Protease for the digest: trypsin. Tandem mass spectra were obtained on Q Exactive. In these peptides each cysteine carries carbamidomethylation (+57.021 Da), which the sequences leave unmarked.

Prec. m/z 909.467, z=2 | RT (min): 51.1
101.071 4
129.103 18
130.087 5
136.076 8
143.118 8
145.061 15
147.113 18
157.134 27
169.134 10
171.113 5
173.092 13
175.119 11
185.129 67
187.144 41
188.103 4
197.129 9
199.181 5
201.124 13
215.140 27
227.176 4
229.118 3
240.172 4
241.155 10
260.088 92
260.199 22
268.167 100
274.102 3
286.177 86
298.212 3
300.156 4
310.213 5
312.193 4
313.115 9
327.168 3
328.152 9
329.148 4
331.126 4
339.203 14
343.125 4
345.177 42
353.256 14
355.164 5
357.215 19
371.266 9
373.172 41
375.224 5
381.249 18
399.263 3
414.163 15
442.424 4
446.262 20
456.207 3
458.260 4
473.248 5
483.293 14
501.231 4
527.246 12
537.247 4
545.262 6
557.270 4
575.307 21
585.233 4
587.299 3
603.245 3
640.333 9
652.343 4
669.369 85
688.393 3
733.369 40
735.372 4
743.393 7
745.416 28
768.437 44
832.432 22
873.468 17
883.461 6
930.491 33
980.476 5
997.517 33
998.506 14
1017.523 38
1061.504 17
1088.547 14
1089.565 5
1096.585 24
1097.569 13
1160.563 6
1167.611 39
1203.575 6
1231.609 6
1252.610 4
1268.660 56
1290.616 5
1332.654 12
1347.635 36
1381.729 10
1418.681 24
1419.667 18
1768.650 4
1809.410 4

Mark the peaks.
y1 +R: 175.119
y4 +TNM[+15.9949]: 537.247
y6 +PV: 733.369
y7 +V: 832.432
y9 +ND: 1061.504
y10 +V: 1160.563
y11 +A: 1231.609
y12 +T: 1332.654
b2 +SG: 145.061
b3 +D: 260.088
b4 +I: 373.172
b6 +IT: 587.299
y4-CH4SO: 473.248
y6-CH4SO: 669.369
y7-CH4SO: 768.437
y8-CH4SO: 883.461
y11-CH4SO: 1167.611
y12-CH4SO: 1268.660
b4-H2O: 355.164
b7-H2O: 640.333
a4: 345.177

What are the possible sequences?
{"SGDIITAVNDVPVTNM[+15.9949]R": 0.90}
Probable co-eluting peptide: LATIAGSDASGGAGLEADLK, 2+, precursor 908.97. Ions: y1 147.113, b2 185.129, y2 260.199, b3 286.177, y3 375.224, b4 399.263, y4 446.262, y5 575.307, y9 873.468, y10 930.491, y11 1017.523, y14 1290.616, y15 1347.635, y16 1418.681